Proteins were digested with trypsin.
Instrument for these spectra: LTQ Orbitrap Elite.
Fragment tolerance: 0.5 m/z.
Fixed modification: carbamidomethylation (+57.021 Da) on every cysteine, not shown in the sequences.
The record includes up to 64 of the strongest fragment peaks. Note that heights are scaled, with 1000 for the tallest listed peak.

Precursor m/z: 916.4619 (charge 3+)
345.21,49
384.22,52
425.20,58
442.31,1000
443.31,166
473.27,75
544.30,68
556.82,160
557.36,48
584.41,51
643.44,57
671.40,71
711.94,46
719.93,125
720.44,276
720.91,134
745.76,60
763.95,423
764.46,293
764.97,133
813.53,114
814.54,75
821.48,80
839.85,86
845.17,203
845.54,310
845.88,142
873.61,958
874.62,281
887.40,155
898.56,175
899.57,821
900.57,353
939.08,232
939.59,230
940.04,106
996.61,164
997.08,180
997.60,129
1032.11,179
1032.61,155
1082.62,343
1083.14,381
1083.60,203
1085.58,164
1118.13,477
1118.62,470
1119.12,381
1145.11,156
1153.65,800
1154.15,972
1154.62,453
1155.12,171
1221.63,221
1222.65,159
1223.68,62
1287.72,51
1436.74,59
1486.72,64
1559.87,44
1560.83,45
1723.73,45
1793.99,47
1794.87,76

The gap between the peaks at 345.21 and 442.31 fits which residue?
Gap of 97.10 observed, consistent with residue mass 97.05 for proline (P).

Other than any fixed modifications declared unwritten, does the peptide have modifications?
Negative.

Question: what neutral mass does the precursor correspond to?
2746.364 Da [(m/z − 1.00728) × 3].

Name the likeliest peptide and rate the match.
VDANIATADHNVPTTDRAAGISDPVAR
Certainty: 99%
Could also be: nothing close

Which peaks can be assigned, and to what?
y4 at 442.31; b23 2+ at 1153.65; y22 2+ at 1118.13; y15 2+ at 763.95; y21 2+ at 1082.62; y25 3+ at 845.54; y18 2+ at 939.08; b12 at 1221.63; y20 2+ at 1032.11; y4 isotope at 443.31; y19 2+ at 996.61; y11 2+ at 556.82; b12 isotope at 1222.65; b17-H2O 2+ at 887.40; y16 2+ at 813.53; y24 3+ at 821.48; y22 3+ at 745.76; y4-NH3 at 425.20; b6 at 584.41; y3 at 345.21; y5 at 557.36